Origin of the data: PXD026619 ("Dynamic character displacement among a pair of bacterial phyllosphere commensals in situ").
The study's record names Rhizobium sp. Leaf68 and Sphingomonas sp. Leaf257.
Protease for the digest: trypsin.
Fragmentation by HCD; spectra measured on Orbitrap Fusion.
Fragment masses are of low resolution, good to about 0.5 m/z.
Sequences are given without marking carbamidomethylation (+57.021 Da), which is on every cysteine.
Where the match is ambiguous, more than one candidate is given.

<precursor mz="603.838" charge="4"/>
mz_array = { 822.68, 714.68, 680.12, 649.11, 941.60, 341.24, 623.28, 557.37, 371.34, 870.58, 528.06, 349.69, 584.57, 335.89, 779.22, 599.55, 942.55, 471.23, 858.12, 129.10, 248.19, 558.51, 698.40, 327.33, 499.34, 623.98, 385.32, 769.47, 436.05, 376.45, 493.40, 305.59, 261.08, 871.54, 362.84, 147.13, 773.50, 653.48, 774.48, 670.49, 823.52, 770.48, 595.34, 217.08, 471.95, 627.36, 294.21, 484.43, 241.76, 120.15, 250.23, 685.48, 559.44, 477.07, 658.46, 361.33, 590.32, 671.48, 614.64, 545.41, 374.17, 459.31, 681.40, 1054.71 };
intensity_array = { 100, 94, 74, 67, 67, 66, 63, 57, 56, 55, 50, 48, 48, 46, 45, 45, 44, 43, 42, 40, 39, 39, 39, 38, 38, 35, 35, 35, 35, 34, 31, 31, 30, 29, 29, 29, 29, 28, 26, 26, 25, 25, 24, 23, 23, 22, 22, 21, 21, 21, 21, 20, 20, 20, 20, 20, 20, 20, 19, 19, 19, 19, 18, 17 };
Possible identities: {"KRVDQAASEMELIAGQKPVITK": "high, 99%"}
Monoisotopic mass: 2411.3206 Da
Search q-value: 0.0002
Neutral mass: 2411.323 Da
Order not fixed by the main ion series: K1-D4, G15-Q16, P18-V19
Explained peaks: {"129.10": "y1-H2O", "147.13": "y1", "248.19": "y2", "250.23": "b4++", "349.69": "b6++", "361.33": "y3", "385.32": "b7++", "493.40": "b9++", "499.34": "b4", "557.37": "y5", "584.57": "y11++", "599.55": "precursor-H2O++++", "623.28": "b11++", "627.36": "b5", "649.11": "y12++", "680.12": "b12++", "681.40": "b6-NH3", "685.48": "y6", "698.40": "b6", "714.68": "y13++", "769.47": "b7", "779.22": "y14++", "822.68": "y15++", "858.12": "y16++", "870.58": "y8", "871.54": "y8 isotope", "941.60": "y9", "942.55": "y9 isotope", "1054.71": "y10"}